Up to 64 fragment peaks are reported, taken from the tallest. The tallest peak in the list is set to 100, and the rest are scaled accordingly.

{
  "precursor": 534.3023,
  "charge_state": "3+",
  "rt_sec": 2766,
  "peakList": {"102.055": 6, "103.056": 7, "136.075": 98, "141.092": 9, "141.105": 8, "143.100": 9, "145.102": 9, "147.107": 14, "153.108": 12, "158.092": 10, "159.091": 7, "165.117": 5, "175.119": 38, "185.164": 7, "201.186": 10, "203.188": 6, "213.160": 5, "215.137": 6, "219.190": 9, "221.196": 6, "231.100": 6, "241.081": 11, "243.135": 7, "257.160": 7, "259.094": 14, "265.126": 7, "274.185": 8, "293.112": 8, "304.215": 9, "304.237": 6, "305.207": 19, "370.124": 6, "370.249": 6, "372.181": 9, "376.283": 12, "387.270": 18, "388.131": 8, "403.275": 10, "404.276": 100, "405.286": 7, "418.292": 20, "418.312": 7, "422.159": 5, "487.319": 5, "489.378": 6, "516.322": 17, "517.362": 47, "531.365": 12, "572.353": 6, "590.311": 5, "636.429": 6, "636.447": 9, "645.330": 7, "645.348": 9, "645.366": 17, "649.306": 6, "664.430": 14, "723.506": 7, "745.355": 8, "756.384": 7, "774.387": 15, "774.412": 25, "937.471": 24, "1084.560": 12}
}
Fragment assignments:
y1 +R 175.119
y2 +V 274.185
y3 +L 387.270
y4 +E 516.322
y5 +E 645.348
y6 +E 774.387
y7 +Y 937.471
b1 +(itraq8)-V 404.276
b2 +L 517.362
b3 +F 664.430
y1-NH3 158.092
y2-NH3 257.160
y3-NH3 370.249
y6-H2O 756.384
y9-H2O++ 590.311
a1 376.283
a2 489.378
a3 636.447
int(LV-CO) 185.164
int(LV) 213.160
int(YE) 293.112
int(EEE-H2O) 370.124
int(EEE) 388.131
Imm-E 102.055
Imm-Y 136.075
Rank 1: (itraq8)-VLFYEEELVR
Confidence: 0.99
Modifications: an iTRAQ 8-plex tag on the N-terminus | Elemental formula: C68[13C]7H117N16[15N]O21 | Error: +2.2 ppm | Intensity explained: 58% | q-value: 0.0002 | Protein's organism: Felis catus | Measured neutral mass: 1599.885 Da

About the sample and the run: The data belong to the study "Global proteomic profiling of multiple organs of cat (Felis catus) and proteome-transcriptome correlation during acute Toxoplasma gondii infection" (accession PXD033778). The sample was taken from Felis catus. Recorded for this sample: time: 7 days post-infection. The proteins had been digested by trypsin. Mass spectrometer used: TripleTOF 5600.